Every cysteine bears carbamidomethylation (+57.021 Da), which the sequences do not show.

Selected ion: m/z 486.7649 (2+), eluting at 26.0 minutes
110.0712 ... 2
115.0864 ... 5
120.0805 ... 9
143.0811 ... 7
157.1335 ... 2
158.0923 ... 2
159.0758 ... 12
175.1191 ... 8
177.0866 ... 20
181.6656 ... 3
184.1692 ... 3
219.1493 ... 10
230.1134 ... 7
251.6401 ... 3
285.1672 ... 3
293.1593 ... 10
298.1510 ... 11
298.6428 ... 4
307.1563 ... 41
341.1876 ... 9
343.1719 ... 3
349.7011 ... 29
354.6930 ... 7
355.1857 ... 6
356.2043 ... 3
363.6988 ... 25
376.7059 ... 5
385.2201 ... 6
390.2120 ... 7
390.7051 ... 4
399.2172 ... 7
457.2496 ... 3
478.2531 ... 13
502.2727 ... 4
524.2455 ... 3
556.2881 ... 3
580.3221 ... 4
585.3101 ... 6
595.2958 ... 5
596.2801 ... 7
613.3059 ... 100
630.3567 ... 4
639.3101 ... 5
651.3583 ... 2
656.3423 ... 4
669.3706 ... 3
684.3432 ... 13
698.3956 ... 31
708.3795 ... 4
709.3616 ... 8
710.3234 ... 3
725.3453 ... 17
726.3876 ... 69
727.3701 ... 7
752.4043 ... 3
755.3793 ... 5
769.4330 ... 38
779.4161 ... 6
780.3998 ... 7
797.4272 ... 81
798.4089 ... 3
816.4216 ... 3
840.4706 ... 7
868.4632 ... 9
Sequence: RADELAAAR (confidence 90%)
Modifications: none
Calculated monoisotopic mass: 971.5148 Da
Mass error: +0.4 ppm
Intensity explained: 10%
Protein match: UPF0603 protein Rv2345 (Rv2345, P9WFJ5)
Neutral mass: 971.515 Da
Residues the ladder does not order: A2-D3, E4-A6
Fragment ions: 158.09: y_1-NH3; 175.12: y_1; 343.17: b_3; 355.19: b_7-H2O 2+; 390.71: b_8-H2O 2+; 478.25: precursor-NH3 2+; 630.36: y_6; 639.31: b_6-NH3; 656.34: b_6; 709.36: b_7-H2O; 727.37: b_7; 780.40: b_8-H2O; 798.41: b_8; 816.42: y_8
Likely interfering peptide: QRAEQLAAS, charge 2, m/z 487.26; its peaks: 177.09: y_2; 285.17: b_2; 356.20: b_3; 613.31: b_5; 726.39: b_6; 797.43: b_7; 868.46: b_8

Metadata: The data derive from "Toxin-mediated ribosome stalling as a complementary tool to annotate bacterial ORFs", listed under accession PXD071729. The sample originates from Mycobacterium tuberculosis H37Rv. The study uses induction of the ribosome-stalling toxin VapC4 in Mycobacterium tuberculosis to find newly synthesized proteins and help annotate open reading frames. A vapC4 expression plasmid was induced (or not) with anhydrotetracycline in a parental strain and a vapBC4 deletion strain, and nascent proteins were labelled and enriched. Digestion protease: trypsin. Which instrument? Orbitrap Eclipse.